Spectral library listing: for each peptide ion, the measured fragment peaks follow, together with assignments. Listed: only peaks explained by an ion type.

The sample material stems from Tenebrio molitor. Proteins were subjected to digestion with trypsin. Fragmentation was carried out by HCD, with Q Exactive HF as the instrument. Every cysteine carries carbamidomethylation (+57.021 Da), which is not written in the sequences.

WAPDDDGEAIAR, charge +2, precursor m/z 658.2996
141.102	3	internal AP-CO
159.091	19	imm(W)
169.097	2	internal AP
175.119	12	y1
185.092	13	internal PD-CO
213.086	19	internal PD
229.129	2	y2-NH3
230.129	39	a2
246.156	11	y2
258.124	19	b2
328.114	14	internal PDD
359.239	6	y3
430.277	20	y4
443.141	16	internal PDDD
500.165	1	internal PDDDG
520.736	11	y10-H2O^2
529.741	91	y10^2
559.319	6	y5
565.261	5	y11^2
616.341	55	y6
629.204	3	internal PDDDGE
731.367	30	y7
829.375	2	y8-NH3
846.396	53	y8
943.404	4	y9-H2O
961.422	62	y9
1040.458	3	y10-H2O
1058.475	100	y10
1129.507	10	y11
Estimated confidence: very high

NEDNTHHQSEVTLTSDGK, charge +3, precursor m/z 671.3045
110.072	32	imm(H)
129.103	54	y1-H2O
130.087	34	y1-NH3
147.113	56	y1
186.124	18	y2-H2O
204.135	100	y2
216.098	67	a2
226.082	27	b2-H2O
244.092	32	b2
319.161	22	y3
406.194	43	y4
507.242	68	y5
587.729	14	b10-H2O^2
588.222	15	b10-NH3^2
596.737	30	b10^2
620.328	46	y6
646.266	14	b11^2
651.325	18	y12^2
687.785	17	b12-H2O^2
688.288	20	b12-NH3^2
719.848	20	y13^2
721.374	93	y7
827.395	17	y15^2
876.398	14	y16-NH3^2
884.912	40	y16^2
949.474	23	y9
1036.517	34	y10
1164.579	14	y11
1301.637	21	y12
Estimated confidence: very high

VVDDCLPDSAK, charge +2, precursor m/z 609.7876
129.103	18	y1-H2O
130.087	6	y1-NH3
133.043	4	imm(C(cam))
147.113	11	y1
171.149	100	a2
187.108	2	internal VD-CO
199.144	29	b2
213.087	3	internal PD
215.102	2	internal VD
218.150	3	y2
246.129	2	internal CL-CO
274.123	2	internal CL
276.065	2	internal DC
300.120	5	internal PDS
305.182	15	y3
314.172	4	b3
330.129	4	internal VDD
371.155	6	internal PDSA
391.092	13	internal DDC
420.210	3	y4
429.195	2	b4
499.252	7	y5-H2O
504.176	4	internal DDCL
517.262	75	y5
630.346	12	y6
790.371	14	y7
905.404	15	y8
1002.421	4	y9-H2O
1003.407	3	y9-NH3
1020.431	66	y9
1119.501	9	y10
Estimated confidence: very high

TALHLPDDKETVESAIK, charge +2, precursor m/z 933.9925
110.072	31	imm(H)
129.102	13	y1-H2O
130.087	6	y1-NH3
147.112	14	y1
173.093	5	b2
201.124	5	internal TV
251.150	26	internal LH
260.199	7	y2
331.237	6	y3
359.195	6	internal KET
364.237	9	internal LHL
395.239	25	a4
405.226	4	b4-H2O
418.268	8	y4
423.235	65	b4
508.325	24	a5
518.308	4	b5-H2O
536.319	53	b5
747.434	6	y7
791.407	12	y14^2
804.404	6	b15^2
847.961	8	y15^2
863.424	5	b8
924.983	11	prec-H2O^2
925.502	5	prec-NH3^2
1004.573	9	y9
1119.600	6	y10
1314.671	5	y12-NH3
1331.667	100	y12
1444.750	17	y13
Estimated confidence: very high